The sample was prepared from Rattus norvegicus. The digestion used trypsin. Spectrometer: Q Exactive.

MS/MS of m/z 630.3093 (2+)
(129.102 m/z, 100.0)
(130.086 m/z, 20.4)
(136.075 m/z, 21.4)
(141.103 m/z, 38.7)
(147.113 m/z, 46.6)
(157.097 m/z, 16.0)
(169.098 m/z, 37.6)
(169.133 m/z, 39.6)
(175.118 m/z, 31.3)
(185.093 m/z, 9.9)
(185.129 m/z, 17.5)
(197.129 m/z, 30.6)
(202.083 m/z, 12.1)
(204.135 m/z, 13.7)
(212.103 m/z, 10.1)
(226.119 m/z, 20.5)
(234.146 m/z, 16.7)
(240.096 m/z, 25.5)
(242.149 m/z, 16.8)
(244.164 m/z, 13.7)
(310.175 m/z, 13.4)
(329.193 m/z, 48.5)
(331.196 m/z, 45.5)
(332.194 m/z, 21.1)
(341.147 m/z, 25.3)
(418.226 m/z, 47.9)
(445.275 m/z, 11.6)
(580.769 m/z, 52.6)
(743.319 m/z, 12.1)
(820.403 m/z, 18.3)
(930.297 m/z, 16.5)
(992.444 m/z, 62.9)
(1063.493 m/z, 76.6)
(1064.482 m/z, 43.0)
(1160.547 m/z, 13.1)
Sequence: VPAGDSSLDSPSK - 0.99
Formula: C52H86N14O22
Theoretical neutral mass: 1258.6041 Da
Matched intensity: 69%
Observed mass: 1258.604 Da
Residues whose order the peaks leave open: G4-D5, S6-D9
Interpreted peaks: 129.102 -> y(1)-H2O, 130.086 -> y(1)-NH3, 141.103 -> int PA-CO, 147.113 -> y(1), 157.097 -> int SP-CO, 169.098 -> int PA, 169.133 -> a(2), 185.093 -> int SP, 197.129 -> b(2), 226.119 -> int PAG, 234.146 -> y(2), 331.196 -> y(3), 341.147 -> int PAGD, 418.226 -> y(4), 580.769 -> y(12)(2+), 820.403 -> y(8), 992.444 -> y(10), 1063.493 -> y(11), 1160.547 -> y(12)